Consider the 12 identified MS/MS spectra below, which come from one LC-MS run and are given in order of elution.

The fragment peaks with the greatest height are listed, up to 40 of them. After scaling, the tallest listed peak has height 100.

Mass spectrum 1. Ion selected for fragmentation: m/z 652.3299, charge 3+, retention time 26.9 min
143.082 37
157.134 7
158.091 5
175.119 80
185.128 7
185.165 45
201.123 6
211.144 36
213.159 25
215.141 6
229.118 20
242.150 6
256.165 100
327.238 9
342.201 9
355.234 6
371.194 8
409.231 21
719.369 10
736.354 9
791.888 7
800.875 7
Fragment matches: y1 175.119 | y3 409.231 | y13^2 736.354 | y14^2 800.875 | b2 143.082 | b3 256.165 | b4 355.234 | y1-NH3 158.091 | y7-NH3 719.369 | a4 327.238 | internal-AL-CO 157.134 | internal-AL 185.128 | internal-LV-CO 185.165 | internal-VE-CO 201.123 | internal-LV 213.159 | internal-VE 229.118 | internal-IQ 242.150 | internal-LVE 342.201 | internal-EIQ 371.194
Peptide call: AALVEIQSDEYGGGRPHR - probable, 90%

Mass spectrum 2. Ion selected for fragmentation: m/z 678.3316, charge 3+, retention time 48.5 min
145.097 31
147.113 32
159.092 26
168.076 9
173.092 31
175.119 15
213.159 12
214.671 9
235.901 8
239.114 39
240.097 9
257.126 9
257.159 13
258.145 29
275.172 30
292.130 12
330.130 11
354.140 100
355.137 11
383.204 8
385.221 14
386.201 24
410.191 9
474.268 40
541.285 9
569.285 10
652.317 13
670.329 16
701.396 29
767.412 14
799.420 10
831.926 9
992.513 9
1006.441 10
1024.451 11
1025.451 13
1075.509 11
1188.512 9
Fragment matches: y1 147.113 | y2 275.172 | y4 474.268 | y6 701.396 | y8 992.513 | b3 257.126 | y2-H2O 257.159 | y2-NH3 258.145 | y3-H2O 385.221 | y3-NH3 386.201 | b2-H2O 168.076 | b3-H2O 239.114 | b3-NH3 240.097 | b4-H2O 354.140 | b9-NH3 1024.451 | internal-YQ 292.130 | internal-PRE 383.204 | internal-PREW 569.285 | internal-PREWT 670.329 | imm(W) 159.092 | b9-NH3 13C 1025.451
Peptide call: QGADPREWTYQNIAQQK - probable, 90%

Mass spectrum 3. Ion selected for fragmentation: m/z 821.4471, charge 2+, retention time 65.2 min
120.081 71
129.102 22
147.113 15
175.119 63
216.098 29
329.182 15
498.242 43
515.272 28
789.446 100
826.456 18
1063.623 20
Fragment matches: y1 175.119 | y4 515.272 | y7 826.456 | b2 216.098 | b3 329.182 | y4-NH3 498.242 | b10-CH4SO 1063.623 | prec-CH4SO^2 789.446
Peptide call: TNLAM(ox)LRPTIPGWR - probable, 90%

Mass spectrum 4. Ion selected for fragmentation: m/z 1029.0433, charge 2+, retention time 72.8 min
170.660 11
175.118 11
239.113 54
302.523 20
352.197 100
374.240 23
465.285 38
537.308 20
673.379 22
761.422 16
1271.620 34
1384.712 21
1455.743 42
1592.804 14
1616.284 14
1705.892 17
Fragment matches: y4 374.240 | y5 537.308 | y12 1271.620 | y13 1384.712 | y14 1455.743 | y15 1592.804 | y16 1705.892 | b2 239.113 | b3 352.197 | b4 465.285 | b6 673.379
Peptide call: THLLHAIGDYAQSLYAGVK - probable, 90%

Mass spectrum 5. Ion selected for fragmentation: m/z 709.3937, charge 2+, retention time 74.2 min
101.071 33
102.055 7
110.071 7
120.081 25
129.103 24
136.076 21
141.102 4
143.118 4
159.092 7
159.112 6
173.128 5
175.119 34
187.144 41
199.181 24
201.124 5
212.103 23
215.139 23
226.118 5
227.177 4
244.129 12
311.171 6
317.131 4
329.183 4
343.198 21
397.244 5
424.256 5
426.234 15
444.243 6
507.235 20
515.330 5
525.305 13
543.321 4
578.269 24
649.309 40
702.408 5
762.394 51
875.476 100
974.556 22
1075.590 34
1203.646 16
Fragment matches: y1 175.119 | y5 507.235 | y6 578.269 | y7 649.309 | y8 762.394 | y9 875.476 | y10 974.556 | y11 1075.590 | y12 1203.646 | b2 215.139 | b3 343.198 | b4 444.243 | b5 543.321 | b4-H2O 426.234 | b5-H2O 525.305 | a2 187.144 | internal-TV-CO 173.128 | internal-IL-CO 199.181 | internal-TV 201.124 | internal-IL 227.177 | internal-QTV-H2O 311.171 | internal-QTV 329.183 | imm(Q) 101.071
Peptide call: TLQTVILAAGMGSR - secure, 99%

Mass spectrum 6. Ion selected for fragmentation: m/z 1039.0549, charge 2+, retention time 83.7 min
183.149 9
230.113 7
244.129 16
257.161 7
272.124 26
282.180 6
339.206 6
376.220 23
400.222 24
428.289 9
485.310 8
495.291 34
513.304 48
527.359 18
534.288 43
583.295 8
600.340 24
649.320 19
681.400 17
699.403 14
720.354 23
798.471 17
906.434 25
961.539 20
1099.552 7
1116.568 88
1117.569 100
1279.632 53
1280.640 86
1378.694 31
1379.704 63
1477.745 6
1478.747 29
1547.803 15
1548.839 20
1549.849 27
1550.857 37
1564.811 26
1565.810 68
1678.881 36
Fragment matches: y3 376.220 | y5 534.288 | y6 649.320 | y7 720.354 | y8 906.434 | y10 1116.568 | y11 1279.632 | y12 1378.694 | y14 1564.811 | b3 272.124 | b4 400.222 | b5 513.304 | b6 600.340 | b7 699.403 | b8 798.471 | b9 961.539 | y2-H2O 257.161 | y10-NH3 1099.552 | b5-H2O 495.291 | b7-H2O 681.400 | a3 244.129 | a5 485.310 | internal-TQ 230.113 | internal-VKLS 428.289 | y10 13C 1117.569
Peptide call: DGVKLSVVYPIWADSATQK - secure, 99%

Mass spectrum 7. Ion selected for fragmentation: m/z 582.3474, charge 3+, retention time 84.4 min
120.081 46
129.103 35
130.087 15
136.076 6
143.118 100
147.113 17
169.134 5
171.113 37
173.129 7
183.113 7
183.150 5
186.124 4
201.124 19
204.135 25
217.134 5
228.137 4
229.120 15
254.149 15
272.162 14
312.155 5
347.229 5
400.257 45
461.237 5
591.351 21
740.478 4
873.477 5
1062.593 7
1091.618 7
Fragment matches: y1 147.113 | y2 204.135 | y4 400.257 | y7 740.478 | y10 1091.618 | b2 171.113 | y1-H2O 129.103 | y1-NH3 130.087 | y2-H2O 186.124 | a2 143.118 | internal-LS-CO 173.129 | internal-LS-H2O 183.113 | internal-LS 201.124 | internal-VQ 228.137 | internal-PVG 254.149 | internal-LSA 272.162
Peptide call: AVLSALVHDVQVLPVGK - probable, 90%

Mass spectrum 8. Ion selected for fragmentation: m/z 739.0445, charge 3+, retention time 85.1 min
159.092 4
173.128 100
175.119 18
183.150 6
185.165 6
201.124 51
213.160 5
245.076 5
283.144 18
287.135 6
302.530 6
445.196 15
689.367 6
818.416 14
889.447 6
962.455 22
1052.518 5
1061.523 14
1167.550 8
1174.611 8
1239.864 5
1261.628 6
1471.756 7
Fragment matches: y1 175.119 | y7 818.416 | y9 962.455 | y10 1061.523 | y11 1174.611 | y12 1261.628 | y14 1471.756 | b2 201.124 | b4 445.196 | y2-NH3 287.135 | a2 173.128 | internal-LV-CO 185.165 | internal-LV 213.160 | internal-ED 245.076
Peptide call: SLEDIADPLSLVGSGEKEAER - probable, 90%

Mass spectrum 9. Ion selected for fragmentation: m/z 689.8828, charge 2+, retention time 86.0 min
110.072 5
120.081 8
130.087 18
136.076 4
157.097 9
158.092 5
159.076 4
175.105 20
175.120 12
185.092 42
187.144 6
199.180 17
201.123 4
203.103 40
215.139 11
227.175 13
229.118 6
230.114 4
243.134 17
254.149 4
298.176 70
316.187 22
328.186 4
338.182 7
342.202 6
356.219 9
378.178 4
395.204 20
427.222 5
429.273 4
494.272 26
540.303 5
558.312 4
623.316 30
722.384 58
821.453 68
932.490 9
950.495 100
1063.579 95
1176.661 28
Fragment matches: y1 175.120 | y2 338.182 | y3 395.204 | y4 494.272 | y5 623.316 | y6 722.384 | y7 821.453 | y8 950.495 | y9 1063.579 | y10 1176.661 | b2 203.103 | b3 316.187 | b4 429.273 | b5 558.312 | y1-NH3 158.092 | y3-NH3 378.178 | y8-H2O 932.490 | b2-H2O 185.092 | b3-H2O 298.176 | b5-H2O 540.303 | internal-VG 157.097 | internal-TI-CO 187.144 | internal-IL-CO 199.180 | internal-EV-CO 201.123 | internal-TI 215.139 | internal-IL 227.175 | internal-EV 229.118 | internal-LE 243.134 | internal-EVV 328.186 | internal-LEV 342.202 | internal-ILE 356.219 | imm(Y) 136.076
Peptide call: TTILEVVEVGYR - secure, 99%

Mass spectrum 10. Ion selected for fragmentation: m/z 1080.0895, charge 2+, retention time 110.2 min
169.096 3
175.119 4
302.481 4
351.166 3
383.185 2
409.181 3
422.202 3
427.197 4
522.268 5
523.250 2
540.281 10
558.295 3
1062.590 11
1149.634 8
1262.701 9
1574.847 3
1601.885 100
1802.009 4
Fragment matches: y1 175.119 | y10 1062.590 | y11 1149.634 | y12 1262.701 | y15 1601.885 | y17 1802.009 | b7 558.295 | b6-H2O 427.197 | b7-H2O 540.281
Peptide call: GAGATSIPLELSPFTLVGATTR - probable, 90%

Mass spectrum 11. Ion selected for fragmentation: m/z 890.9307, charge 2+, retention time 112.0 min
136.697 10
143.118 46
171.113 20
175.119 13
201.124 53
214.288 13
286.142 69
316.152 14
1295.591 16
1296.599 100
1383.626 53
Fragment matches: y1 175.119 | y11 1295.591 | b2 171.113 | b3 286.142 | a2 143.118 | internal-IS 201.124 | internal-DIS 316.152
Peptide call: AVDISPFGEFGGWGWR - probable, 90%

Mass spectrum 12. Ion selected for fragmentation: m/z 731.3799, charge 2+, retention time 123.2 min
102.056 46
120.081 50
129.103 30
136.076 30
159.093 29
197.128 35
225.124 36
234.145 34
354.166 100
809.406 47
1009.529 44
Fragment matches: y2 234.145 | y7 809.406 | y9 1009.529 | b2 225.124 | b3 354.166 | y1-H2O 129.103 | a2 197.128 | imm(E) 102.056 | imm(F) 120.081
Peptide call: (pyro)-QIEVSIIDEAFSK - probable, 90%

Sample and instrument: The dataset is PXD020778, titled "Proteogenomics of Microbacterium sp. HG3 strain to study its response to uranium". Sample from Microbacterium sp. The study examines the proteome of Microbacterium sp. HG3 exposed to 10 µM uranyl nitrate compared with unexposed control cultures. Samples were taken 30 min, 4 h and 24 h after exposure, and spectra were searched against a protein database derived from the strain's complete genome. Sample conditions: strain: HG3. Proteins were digested with trypsin. The mass spectrometer used for acquisition was Q Exactive HF.